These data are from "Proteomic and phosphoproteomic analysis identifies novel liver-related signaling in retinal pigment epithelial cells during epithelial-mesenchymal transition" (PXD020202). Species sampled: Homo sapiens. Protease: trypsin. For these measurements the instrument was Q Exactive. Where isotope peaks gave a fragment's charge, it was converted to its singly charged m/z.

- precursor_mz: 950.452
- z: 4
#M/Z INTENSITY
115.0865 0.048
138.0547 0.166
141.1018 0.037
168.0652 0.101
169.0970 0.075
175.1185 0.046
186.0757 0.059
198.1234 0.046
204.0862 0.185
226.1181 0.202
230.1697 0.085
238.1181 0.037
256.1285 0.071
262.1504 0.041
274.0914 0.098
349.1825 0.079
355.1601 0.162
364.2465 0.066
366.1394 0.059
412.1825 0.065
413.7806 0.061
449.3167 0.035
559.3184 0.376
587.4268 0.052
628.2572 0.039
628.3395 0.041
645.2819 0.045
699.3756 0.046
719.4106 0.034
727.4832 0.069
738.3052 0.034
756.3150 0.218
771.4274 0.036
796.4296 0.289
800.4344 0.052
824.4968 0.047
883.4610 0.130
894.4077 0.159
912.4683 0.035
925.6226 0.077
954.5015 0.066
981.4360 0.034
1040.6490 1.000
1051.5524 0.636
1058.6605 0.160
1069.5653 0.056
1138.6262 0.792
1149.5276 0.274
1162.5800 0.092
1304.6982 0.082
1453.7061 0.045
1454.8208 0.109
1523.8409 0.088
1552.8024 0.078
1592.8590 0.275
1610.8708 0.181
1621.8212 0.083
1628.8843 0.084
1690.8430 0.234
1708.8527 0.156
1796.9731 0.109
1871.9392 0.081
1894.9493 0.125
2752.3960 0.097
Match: (+229.16)-K(+229.16)AS(+79.97)VVDPSTESSPAPQEGSEQPASPAS(+79.97)PLSSR [very strong]
Molecular formula: C148[13C]8H256N40[15N]2O63P2 | Bonds covered: 12 of 31 | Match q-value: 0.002 | Protein match: TBC1 domain family member 9B (TBC1D9B, Q66K14) | Residues the ladder does not order: A2-D6, P7-E10, S11-P13, P15-Q21, P22-A23, P25-S27, P28-L29
Interpreted peaks:
175.1185  y1
262.1504  y2
349.1825  y3
559.3184  y5
894.4077  y8
981.4360  y9
1149.5276  y11
587.4268  b1
1138.6262  b6
1552.8024  b10
912.4683  b13++
1894.9493  b14
628.3395  y6-H3PO4
699.3756  y7-H3PO4
796.4296  y8-H3PO4
883.4610  y9-H3PO4
954.5015  y10-H3PO4
1051.5524  y11-H3PO4
727.4832  b3-H3PO4
364.2465  b3-H3PO4++
413.7806  b4-H3PO4++
925.6226  b5-H3PO4
1040.6490  b6-H3PO4
1304.6982  b8-H2O
1454.8208  b10-H3PO4
1621.8212  b11-H2O
771.4274  b11-H3PO4++
1628.8843  b12-H3PO4
1708.8527  b12-H2O
1796.9731  b14-H3PO4
141.1018  internal PA-CO
169.0970  internal PA
198.1234  internal PQ-CO
226.1181  internal PQ
238.1181  internal SPA-H2O
256.1285  internal SPA
355.1601  internal PQE
366.1394  internal S(+79.97)VV
412.1825  internal PQEG
628.2572  internal PQEGSE
230.1697  tag ion